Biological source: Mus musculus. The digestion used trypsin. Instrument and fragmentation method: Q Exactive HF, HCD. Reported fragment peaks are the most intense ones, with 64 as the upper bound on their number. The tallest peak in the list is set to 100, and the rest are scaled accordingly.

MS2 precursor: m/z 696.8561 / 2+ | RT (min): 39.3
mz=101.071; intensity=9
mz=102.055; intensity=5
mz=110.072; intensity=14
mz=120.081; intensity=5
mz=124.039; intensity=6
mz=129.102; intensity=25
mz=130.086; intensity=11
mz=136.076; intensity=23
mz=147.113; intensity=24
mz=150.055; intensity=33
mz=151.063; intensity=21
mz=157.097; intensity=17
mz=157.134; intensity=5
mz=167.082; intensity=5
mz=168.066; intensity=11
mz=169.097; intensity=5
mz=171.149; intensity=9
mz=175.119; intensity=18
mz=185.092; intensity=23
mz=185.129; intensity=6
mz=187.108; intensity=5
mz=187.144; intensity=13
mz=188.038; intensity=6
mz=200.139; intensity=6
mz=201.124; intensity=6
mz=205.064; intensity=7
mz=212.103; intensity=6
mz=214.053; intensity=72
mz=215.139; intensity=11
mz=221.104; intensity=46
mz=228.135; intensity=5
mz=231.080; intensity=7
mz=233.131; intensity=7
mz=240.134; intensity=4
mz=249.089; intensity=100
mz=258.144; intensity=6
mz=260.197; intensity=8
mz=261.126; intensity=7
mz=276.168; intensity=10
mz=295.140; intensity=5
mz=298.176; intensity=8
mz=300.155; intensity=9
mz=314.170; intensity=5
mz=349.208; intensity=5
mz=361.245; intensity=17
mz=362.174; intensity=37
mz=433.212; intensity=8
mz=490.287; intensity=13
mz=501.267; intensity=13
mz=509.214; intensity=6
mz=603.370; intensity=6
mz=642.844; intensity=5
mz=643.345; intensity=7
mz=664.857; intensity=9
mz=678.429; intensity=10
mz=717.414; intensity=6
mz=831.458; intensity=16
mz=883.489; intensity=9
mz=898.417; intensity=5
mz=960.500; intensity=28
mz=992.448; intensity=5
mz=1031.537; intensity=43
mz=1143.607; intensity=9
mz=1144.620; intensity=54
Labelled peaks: 102.055 [Imm-E], 129.102 [y1-H2O], 130.086 [y1-NH3], 147.113 [y1], 185.092 [b2-CH4SO], 231.080 [b2-H2O], 249.089 [b2], 260.197 [y2], 298.176 [b3-CH4SO], 314.170 [int LAE], 361.245 [y3], 362.174 [b3], 433.212 [b4], 490.287 [y4], 603.370 [y5], 664.857 [precursor-CH4SO(2+)], 717.414 [y6], 831.458 [y7], 960.500 [y8], 1031.537 [y9], 1144.620 [y10]
Ranking:
1. TM[Oxidation]LAENNLETLK: firm
Modifications: oxidation on M2
Elemental formula: C58H101N15O22S
Monoisotopic mass: 1391.6966 Da
Precursor mass error: +0.7 ppm
Matched intensity: 48%
Cleavages seen: 10 of 11
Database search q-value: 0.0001
From protein: Caspase-8 (Casp8, O89110)